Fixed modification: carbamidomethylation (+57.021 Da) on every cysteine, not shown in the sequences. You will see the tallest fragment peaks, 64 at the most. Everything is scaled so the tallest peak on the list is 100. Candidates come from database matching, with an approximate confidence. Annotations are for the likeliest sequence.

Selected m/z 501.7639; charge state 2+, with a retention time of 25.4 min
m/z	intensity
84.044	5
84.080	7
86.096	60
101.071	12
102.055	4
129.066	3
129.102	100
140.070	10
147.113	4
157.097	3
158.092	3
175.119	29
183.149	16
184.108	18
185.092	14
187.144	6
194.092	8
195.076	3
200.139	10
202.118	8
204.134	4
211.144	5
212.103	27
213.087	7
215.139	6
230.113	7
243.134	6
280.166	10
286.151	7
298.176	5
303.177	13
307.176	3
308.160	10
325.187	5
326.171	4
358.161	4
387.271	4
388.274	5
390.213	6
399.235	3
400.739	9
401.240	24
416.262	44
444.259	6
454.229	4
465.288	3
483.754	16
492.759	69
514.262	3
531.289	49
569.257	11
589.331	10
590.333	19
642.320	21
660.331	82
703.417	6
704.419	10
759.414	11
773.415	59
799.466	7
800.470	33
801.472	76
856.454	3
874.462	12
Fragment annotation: 175.119 y(1) +R, 303.177 y(2) +Q, 416.262 y(3) +L, 531.289 y(4) +D, 660.331 y(5) +E, 773.415 y(6) +I, 874.462 y(7) +T, 230.113 b(2) +QT, 158.092 y(1)-NH3, 286.151 y(2)-NH3, 399.235 y(3)-NH3, 514.262 y(4)-NH3, 642.320 y(5)-H2O, 856.454 y(7)-H2O, 212.103 b(2)-H2O, 213.087 b(2)-NH3, 325.187 b(3)-H2O, 326.171 b(3)-NH3, 454.229 b(4)-H2O, 569.257 b(5)-H2O, 101.071 a(1), 202.118 a(2), 492.759 precursor-H2O++, 187.144 internal TI-CO, 215.139 internal TI, 243.134 internal IE, 358.161 internal IED, 84.044 imm(E-H2O), 86.096 imm(L/I), 102.055 imm(E)
Interpretation: QTIEDLQR
How sure: very high
Not ruled out: n/a
PTMs: none; Molecular formula: C41H71N13O16; Calculated monoisotopic mass: 1001.5142 Da; Cleavages seen: 7 of 7; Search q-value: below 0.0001; Order taken from the database: none

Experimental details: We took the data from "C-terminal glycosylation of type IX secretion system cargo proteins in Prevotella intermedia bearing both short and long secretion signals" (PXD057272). Material from Prevotella intermedia ATCC 25611 = DSM 20706 was analysed. The sample: strain: ATCC 25611; medium: brain-heart infusion and tryptic soy broth with hemin, vitamin K and cysteine; time: 24 h growth. The peptides result from digestion with trypsin. Run on Orbitrap Fusion Lumos.